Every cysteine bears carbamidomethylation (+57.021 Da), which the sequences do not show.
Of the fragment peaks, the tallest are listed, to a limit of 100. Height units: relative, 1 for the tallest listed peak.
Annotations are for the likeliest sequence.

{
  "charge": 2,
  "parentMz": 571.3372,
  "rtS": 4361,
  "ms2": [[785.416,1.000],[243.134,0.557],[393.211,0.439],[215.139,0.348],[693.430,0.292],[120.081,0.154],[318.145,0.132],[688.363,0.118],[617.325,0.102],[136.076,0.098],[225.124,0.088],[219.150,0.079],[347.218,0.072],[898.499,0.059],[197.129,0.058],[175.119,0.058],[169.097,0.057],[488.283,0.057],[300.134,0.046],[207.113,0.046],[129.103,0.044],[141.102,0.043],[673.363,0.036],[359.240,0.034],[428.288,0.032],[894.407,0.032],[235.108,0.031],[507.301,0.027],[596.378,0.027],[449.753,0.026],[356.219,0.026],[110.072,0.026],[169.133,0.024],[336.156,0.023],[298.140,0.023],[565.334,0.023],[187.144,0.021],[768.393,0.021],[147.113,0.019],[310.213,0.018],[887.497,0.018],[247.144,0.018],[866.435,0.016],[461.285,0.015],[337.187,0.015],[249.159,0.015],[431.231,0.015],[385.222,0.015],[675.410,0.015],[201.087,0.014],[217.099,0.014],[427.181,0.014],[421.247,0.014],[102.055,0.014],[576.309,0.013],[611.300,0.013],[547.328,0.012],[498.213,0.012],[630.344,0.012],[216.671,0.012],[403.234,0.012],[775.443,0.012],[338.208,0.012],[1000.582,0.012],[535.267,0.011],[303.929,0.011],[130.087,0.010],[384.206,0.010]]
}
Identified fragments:
immonium F: 120.081
y1-H2O: 129.103
y1-NH3: 130.087
y1: 147.113
a2: 207.113
b2-H2O: 217.099
b2: 235.108
b3-H2O: 318.145
b3: 336.156
y7++: 347.218
y4: 428.288
b4-H2O: 431.231
y6: 596.378
y7: 693.430
Proposed sequence: FSTIPPAPLAK
Estimated confidence: 99%
Molecular formula: C55H88N12O14
Precursor error: +4.9 ppm
Share of listed intensity explained: 19%
Source protein: Hydroxymethylglutaryl-CoA synthase, mitochondrial (Hmgcs2, P54869)
Neutral mass: 1140.660 Da
Further peaks fit a co-eluting peptide: ELIPAEEALR [z=2] - y1 175.119, b2 243.134, b3 356.219, y3 359.240, y4 488.283, y5 617.325, y6 688.363, y7 785.416, y8 898.499

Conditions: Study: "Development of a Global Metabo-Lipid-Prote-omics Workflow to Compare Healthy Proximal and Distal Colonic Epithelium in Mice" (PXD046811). Organism of origin: Mus musculus. Proteolysis: trypsin. Data were collected with HCD fragmentation on Q Exactive HF-X.